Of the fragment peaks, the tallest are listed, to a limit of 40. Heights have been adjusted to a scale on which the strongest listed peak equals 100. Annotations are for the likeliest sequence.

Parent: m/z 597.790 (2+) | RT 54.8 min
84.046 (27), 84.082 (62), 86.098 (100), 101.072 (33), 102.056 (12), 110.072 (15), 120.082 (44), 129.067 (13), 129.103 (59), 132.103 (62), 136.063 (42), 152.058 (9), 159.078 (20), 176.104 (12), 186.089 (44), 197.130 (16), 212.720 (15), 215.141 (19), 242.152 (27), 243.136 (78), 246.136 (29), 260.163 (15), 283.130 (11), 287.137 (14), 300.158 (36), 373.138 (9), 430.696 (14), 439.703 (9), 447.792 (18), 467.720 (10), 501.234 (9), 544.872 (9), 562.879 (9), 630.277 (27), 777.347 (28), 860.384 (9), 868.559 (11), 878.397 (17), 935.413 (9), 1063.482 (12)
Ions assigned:
- y1 +L, 132.10
- y2 +Q, 260.16
- b4, 501.23
- b5 +E, 630.28
- b6 +F, 777.35
- b7 +T, 878.40
- b7++, 439.70
- b8 +G, 935.41
- b9 +Q, 1063.48
- y2-H2O, 242.15
- y2-NH3, 243.14
- y3-NH3, 300.16
- b7-H2O, 860.38
- b7-H2O++, 430.70
- int. TG, 159.08
- int. GQ, 186.09
- int. TGQ, 287.14
- int. ENE, 373.14
- imm E-H2O, 84.05
- imm K-NH3, 84.08
- imm L/I, 86.10
- imm Q, 101.07
- imm E, 102.06
- imm F, 120.08
Rank 1: KENEEFTGQL 0.99
PTMs: none
Formula: C51H79N13O20
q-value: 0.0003
Source protein: Nesprin-2 (SYNE2, Q8WXH0)
Residues: 724-733
Protein's organism: Homo sapiens
Residues the ladder does not order: K1-E4

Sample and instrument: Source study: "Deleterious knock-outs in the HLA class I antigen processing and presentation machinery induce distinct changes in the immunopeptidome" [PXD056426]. The sample under study is from Homo sapiens. Conditions of this sample: strain: HAP1; material: cultured cells; extract: HLA class I immunopeptides (W6/32 immunoprecipitation). No protease was added before measurement. Spectra were recorded on Q Exactive HF using HCD fragmentation.